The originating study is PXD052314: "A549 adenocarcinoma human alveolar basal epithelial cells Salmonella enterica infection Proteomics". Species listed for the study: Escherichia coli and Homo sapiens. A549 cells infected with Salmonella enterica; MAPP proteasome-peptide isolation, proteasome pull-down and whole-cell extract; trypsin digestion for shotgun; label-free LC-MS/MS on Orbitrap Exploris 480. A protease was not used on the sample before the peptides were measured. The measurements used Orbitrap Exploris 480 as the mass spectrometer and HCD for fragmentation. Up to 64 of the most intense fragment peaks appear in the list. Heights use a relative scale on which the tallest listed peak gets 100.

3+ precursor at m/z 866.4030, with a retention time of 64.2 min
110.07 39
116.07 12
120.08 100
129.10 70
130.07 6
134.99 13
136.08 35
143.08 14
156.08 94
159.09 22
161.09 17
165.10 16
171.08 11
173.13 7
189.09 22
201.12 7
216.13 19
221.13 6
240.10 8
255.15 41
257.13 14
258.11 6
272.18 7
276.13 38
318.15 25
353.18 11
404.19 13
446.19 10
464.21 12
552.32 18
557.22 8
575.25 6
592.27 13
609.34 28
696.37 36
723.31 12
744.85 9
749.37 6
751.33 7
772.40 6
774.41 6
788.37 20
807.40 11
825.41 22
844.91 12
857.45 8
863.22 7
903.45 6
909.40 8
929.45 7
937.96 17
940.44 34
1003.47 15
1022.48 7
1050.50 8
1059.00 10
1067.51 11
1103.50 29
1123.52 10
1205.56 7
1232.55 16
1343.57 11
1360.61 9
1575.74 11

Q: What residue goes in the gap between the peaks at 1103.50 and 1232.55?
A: The gap comes to 129.05. The residue that fits is glutamate (E), residue mass 129.04.

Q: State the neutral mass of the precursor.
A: That works out to 2596.187 Da: (m/z − 1.00728) × 3.

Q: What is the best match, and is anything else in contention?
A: STFQQMWISKQEYDESGPSIVH
Posterior probability: 0.99

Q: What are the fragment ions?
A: 110.07 is imm(H) | 120.08 is imm(F) | 136.08 is imm(Y) | 156.08 is y1 | 159.09 is imm(W) | 161.09 is a2 | 171.08 is b2-H2O | 173.13 is int. IS-CO | 189.09 is b2 | 201.12 is int. IS | 216.13 is int. SK | 240.10 is int. QE-H2O | 255.15 is y2 | 257.13 is int. QQ | 258.11 is int. QE | 276.13 is int. FQ | 318.15 is b3-H2O | 404.19 is int. FQQ | 464.21 is b4 | 552.32 is y5 | 575.25 is b5-NH3 | 592.27 is b5 | 609.34 is y6 | 696.37 is y7 | 723.31 is b6 | 744.85 is y13++ | 788.37 is y14++ | 807.40 is y8-H2O | 825.41 is y8 | 844.91 is y15++ | 909.40 is b7 | 937.96 is y16++ | 940.44 is y9 | 1003.47 is y17++ | 1022.48 is b8 | 1059.00 is y18-NH3++ | 1067.51 is y18++ | 1103.50 is y10 | 1232.55 is y11 | 1343.57 is y12-NH3 | 1360.61 is y12 | 1575.74 is y14